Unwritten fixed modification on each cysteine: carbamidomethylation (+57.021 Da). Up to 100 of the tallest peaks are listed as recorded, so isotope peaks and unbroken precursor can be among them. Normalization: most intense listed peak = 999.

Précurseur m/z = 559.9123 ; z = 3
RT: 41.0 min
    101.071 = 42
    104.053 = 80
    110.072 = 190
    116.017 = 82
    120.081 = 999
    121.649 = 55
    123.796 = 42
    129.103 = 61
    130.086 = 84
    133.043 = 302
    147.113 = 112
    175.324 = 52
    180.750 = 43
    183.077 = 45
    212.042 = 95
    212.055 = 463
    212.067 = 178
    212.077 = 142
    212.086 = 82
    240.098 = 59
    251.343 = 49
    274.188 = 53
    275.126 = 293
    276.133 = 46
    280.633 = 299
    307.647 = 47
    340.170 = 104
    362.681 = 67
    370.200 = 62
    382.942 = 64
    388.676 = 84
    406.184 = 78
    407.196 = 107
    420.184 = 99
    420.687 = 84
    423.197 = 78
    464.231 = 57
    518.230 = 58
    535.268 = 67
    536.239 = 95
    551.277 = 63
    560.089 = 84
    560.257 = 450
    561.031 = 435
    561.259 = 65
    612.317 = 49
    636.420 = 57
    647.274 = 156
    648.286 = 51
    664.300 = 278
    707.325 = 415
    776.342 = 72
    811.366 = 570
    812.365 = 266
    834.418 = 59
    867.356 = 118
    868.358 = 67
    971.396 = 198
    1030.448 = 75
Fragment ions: 147.11 y1, 407.20 y3, 536.24 y4, 664.30 y5, 811.37 y6, 406.18 y6(2+), 971.40 y7, 275.13 b2, 280.63 b5(2+), 707.33 b6, 867.36 b7, 129.10 y1-H2O, 130.09 y1-NH3, 518.23 y4-H2O, 647.27 y5-NH3, 370.20 b3-H2O, 276.13 int(FQ), 423.20 int(HIGD), 101.07 Imm-Q, 104.05 Imm-M, 110.07 Imm-H, 120.08 Imm-F, 133.04 Imm-C(cam), 812.37 y6 iso1, 868.36 b7 iso1
Best hit: HHIGDFCFQEMEK (near certain)
Share of listed intensity explained: 59%
Bonds covered: 8 of 12
From protein: Zinc finger protein 845 (ZNF845, Q96IR2)
Position in protein: 80-92
Organism: Homo sapiens

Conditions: Source species: Homo sapiens. The proteins had been digested by trypsin. Precursors were fragmented using HCD.